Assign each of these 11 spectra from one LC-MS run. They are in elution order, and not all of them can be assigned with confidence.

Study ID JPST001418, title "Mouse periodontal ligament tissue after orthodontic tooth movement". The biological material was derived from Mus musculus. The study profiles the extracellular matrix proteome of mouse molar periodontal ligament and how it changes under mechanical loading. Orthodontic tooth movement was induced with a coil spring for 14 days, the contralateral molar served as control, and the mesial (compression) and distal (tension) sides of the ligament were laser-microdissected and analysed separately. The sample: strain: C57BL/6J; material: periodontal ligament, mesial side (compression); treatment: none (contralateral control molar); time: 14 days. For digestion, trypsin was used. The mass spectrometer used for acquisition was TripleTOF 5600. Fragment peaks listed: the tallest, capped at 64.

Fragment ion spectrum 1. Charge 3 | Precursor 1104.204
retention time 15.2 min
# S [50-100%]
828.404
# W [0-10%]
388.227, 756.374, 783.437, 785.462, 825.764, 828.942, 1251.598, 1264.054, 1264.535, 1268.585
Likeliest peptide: MTAIIFSDYRLIC[+71.0371]GFM[+15.9949]DDC[+71.0371]KNDINLLK
Match confidence: 0.30
Close rivals: M[+15.9949]TAIIFSDYRLIC[+71.0371]GFMDDC[+71.0371]KNDINLLK (confidence 0.30)
Too few site-determining ions to place the modification firmly.
Fragment matches (best match):
mz,ion
828.40,b14^2

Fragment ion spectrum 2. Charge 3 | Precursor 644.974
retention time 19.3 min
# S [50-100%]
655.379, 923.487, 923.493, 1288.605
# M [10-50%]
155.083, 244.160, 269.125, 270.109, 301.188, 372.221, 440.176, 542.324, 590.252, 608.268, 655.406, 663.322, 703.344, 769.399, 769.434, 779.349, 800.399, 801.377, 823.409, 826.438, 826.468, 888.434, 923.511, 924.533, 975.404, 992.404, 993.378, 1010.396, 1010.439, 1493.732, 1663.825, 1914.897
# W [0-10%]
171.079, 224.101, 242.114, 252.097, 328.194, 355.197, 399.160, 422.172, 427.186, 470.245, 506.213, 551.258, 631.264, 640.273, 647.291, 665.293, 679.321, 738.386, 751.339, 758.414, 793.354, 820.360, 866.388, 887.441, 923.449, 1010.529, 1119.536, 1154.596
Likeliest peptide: not identified

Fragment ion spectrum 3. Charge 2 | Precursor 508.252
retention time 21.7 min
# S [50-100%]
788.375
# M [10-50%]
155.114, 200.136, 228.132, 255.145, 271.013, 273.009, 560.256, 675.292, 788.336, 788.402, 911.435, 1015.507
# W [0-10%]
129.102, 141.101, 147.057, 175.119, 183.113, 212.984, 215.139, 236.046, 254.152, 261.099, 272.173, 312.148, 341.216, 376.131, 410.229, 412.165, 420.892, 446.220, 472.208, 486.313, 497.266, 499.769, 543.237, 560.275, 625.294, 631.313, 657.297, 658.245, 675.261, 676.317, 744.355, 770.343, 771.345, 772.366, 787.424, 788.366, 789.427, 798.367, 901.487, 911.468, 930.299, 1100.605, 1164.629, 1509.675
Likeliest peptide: NILDNC[+71.0371]PR
Match confidence: 0.90
Fragment matches:
mz,ion
175.12,y1
200.14,a2
228.13,b2
255.15,y2-17
272.17,y2
341.22,b3
446.22,y3
543.24,y4-17
560.26,y4
675.29,y5
771.35,y6-17
788.38,y6

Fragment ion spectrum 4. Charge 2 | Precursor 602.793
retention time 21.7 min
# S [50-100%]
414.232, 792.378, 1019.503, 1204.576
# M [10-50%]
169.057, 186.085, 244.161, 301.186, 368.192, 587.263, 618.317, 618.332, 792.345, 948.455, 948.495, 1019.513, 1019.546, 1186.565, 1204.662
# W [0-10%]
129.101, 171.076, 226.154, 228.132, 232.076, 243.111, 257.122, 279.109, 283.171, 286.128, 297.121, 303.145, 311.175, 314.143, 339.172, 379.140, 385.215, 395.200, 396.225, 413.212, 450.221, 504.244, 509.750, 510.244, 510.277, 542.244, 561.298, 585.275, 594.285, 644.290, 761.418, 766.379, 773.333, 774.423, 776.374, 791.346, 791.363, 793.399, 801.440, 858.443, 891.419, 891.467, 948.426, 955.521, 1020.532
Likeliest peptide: not identified

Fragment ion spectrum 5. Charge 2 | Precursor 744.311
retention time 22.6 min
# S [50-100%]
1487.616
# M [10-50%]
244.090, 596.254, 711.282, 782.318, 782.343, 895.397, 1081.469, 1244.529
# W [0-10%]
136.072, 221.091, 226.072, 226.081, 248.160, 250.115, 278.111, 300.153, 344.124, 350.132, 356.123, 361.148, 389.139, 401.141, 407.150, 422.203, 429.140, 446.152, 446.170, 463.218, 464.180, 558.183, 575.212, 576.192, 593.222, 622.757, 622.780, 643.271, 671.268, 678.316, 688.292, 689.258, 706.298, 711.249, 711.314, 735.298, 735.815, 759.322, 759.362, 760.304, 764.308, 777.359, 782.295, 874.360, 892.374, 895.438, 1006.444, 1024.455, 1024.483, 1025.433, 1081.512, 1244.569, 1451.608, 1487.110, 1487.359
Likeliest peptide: ENYGELADC[+71.0371]C[+71.0371]TK
Match confidence: 0.90
Fragment matches:
mz,ion
221.09,internal YG
226.08,b2-18
244.09,b2
248.16,y2
278.11,internal NY
350.13,internal YGE
389.14,b3-18
407.15,b3
422.20,y3
446.17,b4-18
463.22,internal YGEL
464.18,b4
575.21,b5-18
576.19,b5-17
593.22,b5
596.25,y4
622.76,y10^2
671.27,y11-17^2
688.29,b6-18
706.30,b6
711.28,y5
735.30,parent-18^2
759.32,b7-18
760.30,b7-17
764.31,y6-18
782.32,y6
874.36,b8-18
892.37,b8
895.40,y7
1006.44,y8-18
1024.46,y8
1081.47,y9
1244.53,y10
1487.62,parent

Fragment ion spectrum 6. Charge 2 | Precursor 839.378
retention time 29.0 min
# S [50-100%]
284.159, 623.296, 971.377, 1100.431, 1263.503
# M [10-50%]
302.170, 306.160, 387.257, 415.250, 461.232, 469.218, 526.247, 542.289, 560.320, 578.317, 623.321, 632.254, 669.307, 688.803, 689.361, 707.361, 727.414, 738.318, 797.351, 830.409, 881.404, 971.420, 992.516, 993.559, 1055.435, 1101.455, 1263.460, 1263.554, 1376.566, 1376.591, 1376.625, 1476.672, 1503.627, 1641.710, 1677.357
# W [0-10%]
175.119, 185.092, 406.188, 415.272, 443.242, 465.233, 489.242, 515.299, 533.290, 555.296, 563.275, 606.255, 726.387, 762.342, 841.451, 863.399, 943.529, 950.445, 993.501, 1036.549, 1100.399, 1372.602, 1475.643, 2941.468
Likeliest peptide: TTVLYEC[+71.0371]C[+71.0371]PGYMR
Match confidence: 0.90
Fragment matches:
mz,ion
175.12,y1
185.09,b2-18
284.16,b3-18
302.17,b3
306.16,y2
387.26,a4
415.25,b4
469.22,y3
526.25,y4
578.32,b5
623.30,y5
632.25,y9^2
688.80,y10^2
689.36,b6-18
707.36,b6
738.32,y11^2
797.35,y6
863.40,b7-18
881.40,b7
971.38,y7
1055.44,b8
1100.43,y8
1263.50,y9
1372.60,b11
1376.59,y10
1475.64,y11
1503.63,b12

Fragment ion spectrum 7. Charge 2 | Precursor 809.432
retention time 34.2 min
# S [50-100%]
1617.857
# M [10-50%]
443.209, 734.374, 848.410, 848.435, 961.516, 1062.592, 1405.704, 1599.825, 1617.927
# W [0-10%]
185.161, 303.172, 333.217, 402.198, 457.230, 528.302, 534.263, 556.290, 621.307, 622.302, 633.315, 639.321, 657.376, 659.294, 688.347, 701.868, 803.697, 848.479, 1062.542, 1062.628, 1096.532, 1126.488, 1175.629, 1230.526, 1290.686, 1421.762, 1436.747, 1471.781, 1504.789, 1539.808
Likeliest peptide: IVDDLTINLC[+71.0371]NSVK
Match confidence: 0.90
Fragment matches:
mz,ion
333.22,y3
443.21,b4
528.30,a5
556.29,b5
621.31,y5
734.37,y6
848.44,y7
961.52,y8
1062.54,y9
1175.63,y10
1290.69,y11
1405.70,y12
1504.79,y13
1617.86,parent

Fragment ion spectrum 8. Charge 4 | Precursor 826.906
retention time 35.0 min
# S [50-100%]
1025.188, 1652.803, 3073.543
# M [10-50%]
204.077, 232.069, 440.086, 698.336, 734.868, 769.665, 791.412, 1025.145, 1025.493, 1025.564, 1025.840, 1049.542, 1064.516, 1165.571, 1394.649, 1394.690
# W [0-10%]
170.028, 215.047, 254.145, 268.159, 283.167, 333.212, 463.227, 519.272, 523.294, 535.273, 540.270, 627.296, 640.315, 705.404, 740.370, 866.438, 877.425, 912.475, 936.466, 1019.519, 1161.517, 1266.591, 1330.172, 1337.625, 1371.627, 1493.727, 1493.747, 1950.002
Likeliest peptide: GC[+71.0371]PAVM[+15.9949]PIDHVYGTLGIVGATTTQHYSDVSK
Match confidence: 0.85
Fragment matches:
mz,ion
204.08,a2
333.21,y3
535.27,y5
698.34,y6
1025.19,y29^3
1049.54,y20^2
1064.52,y9
1165.57,y10
1266.59,y11
1330.17,y25^2
1337.63,y12
1394.65,y13
1394.69,y26-18^2
1493.73,y14
1652.80,parent^2
3073.54,y29

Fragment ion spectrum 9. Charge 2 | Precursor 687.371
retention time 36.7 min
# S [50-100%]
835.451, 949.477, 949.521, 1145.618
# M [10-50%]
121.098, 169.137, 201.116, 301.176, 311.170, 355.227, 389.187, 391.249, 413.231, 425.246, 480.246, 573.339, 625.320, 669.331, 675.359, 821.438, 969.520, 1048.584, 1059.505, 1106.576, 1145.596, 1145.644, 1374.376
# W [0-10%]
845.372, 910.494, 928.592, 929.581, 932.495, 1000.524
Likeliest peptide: DIPVNPLC[+71.0371]IYR
Match confidence: 0.90
Fragment matches:
mz,ion
425.25,b4
625.32,y4
835.45,y6
949.48,y7
1145.62,y9

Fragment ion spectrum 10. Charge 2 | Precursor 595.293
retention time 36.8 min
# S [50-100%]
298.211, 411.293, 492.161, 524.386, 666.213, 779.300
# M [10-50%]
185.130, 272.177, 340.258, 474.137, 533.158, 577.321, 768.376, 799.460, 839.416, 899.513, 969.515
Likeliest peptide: ALLLLC[+71.0371]GGEDD
Match confidence: 0.90
Fragment matches:
mz,ion
185.13,b2
298.21,b3
411.29,b4
474.14,y5-18
492.16,y5
524.39,b5
666.21,y6
779.30,y7

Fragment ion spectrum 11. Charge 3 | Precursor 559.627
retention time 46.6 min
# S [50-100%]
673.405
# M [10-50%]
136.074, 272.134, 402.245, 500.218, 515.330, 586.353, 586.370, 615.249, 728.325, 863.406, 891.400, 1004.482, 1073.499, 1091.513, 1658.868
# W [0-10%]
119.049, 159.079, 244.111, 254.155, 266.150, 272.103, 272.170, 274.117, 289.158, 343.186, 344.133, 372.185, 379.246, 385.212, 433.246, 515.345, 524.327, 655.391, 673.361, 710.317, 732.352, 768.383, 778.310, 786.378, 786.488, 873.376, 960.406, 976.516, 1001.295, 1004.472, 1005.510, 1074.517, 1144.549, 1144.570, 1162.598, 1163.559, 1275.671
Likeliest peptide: LPC[+71.0371]VEDYLSAILNR
Match confidence: 0.90
Fragment matches:
mz,ion
136.07,Imm-Y
272.13,y2-17
289.16,y2
385.21,y3-17
402.25,y3
500.22,internal PC[+71.0371]VE
515.33,y4
586.37,y5
615.25,internal PC[+71.0371]VED
655.39,y6-18
673.41,y6
710.32,b6-18
728.33,b6
778.31,internal PC[+71.0371]VEDY
786.49,y7
873.38,b7-18
891.40,b7
1004.47,b8
1073.50,b9-18
1091.51,b9
1144.55,b10-18
1275.67,y11-17